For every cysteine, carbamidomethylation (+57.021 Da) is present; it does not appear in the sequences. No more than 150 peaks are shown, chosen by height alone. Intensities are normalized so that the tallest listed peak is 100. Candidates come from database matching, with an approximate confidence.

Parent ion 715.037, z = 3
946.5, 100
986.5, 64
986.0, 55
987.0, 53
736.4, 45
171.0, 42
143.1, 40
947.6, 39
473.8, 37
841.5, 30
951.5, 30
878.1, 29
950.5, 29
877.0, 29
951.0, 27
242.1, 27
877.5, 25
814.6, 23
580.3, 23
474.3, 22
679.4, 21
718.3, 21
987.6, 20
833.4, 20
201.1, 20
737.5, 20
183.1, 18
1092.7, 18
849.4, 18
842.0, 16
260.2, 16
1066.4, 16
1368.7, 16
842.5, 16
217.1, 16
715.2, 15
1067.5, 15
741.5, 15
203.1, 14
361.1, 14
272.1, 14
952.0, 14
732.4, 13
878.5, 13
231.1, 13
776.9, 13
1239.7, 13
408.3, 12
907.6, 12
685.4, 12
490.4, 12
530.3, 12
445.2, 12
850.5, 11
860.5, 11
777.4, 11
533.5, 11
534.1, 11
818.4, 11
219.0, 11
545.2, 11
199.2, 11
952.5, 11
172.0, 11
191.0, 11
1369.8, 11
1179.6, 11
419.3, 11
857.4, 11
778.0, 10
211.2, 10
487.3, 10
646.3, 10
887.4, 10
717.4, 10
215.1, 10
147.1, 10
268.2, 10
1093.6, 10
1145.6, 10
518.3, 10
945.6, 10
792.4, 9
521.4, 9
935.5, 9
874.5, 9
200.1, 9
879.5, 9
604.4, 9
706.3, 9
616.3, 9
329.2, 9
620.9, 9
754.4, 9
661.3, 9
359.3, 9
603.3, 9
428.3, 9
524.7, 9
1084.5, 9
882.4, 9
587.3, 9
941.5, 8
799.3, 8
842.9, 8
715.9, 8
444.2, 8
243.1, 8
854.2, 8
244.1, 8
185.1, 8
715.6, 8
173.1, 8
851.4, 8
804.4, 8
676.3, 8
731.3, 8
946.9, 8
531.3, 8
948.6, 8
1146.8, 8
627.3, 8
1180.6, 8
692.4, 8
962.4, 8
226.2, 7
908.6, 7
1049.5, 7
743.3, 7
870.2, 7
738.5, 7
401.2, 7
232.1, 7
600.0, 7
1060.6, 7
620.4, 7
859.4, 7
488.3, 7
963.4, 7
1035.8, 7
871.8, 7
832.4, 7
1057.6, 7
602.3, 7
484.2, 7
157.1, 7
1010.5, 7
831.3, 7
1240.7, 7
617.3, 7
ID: MVENAFGTFSLPLGVATNFK - 0.99
Molecular formula: C99H151N23O28S
Calculated monoisotopic mass: 2142.0820 Da
Share of listed intensity explained: 20%
From protein: 3-hydroxy-3-methylglutaryl coenzyme A reductase (Nmar_1560, A9A5X8)
Location: 50-69
Measured neutral mass: 2142.089 Da
Order taken from the database: M1-V2, E3-N4, G7-S10, A16-T17, N18-F19
Peaks accounted for: 147.1 y1, 408.3 y3, 580.3 y5, 679.4 y6, 736.4 y7, 849.4 y8, 946.5 y9, 473.8 y9++, 530.3 y10++, 231.1 b2, 474.3 b4, 545.2 b5, 692.4 b6, 1084.5 b10, 731.3 b7-H2O, 833.4 b8-NH3, 1066.4 b10-H2O, 1179.6 b11-H2O, 859.4 b17-H2O++, 737.5 y7 M+1, 1180.6 b11-H2O M+1

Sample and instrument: The biological source of the sample is Nitrosopumilus maritimus SCM1. Recorded for this sample: strain: SCM1; material: whole cells; medium: trace metal clean medium with 1 mM ammonia. The proteins underwent trypsin digestion. The mass spectrometer was Orbitrap Fusion. The fragment scans are low resolution (about ±0.5 m/z).